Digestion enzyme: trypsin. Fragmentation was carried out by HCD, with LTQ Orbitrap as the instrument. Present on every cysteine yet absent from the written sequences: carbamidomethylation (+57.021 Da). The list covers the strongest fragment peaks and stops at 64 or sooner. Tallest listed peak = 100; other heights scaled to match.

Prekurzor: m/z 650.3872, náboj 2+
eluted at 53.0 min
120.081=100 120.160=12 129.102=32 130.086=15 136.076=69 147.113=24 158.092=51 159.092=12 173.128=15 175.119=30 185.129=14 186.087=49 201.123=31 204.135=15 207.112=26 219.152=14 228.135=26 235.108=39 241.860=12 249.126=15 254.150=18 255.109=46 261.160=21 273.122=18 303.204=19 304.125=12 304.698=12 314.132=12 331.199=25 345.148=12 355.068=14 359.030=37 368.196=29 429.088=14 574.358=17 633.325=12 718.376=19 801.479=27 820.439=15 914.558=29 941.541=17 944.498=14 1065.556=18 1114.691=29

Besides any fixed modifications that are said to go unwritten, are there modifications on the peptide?
No reportable modification.

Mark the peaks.
129.102: y1-H2O
130.086: y1-NH3
147.113: y1
158.092: a2
186.087: b2
204.135: y2
255.109: b3-H2O
273.122: b3
303.204: y3
368.196: b4-H2O
574.358: y6
801.479: y8
914.558: y9
1114.691: y11

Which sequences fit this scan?
  NASIINIASIVGK, probability 99%

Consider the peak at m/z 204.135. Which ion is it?
m/z 204.135 represents y2, namely the last 2 residues (GK), charge 1+.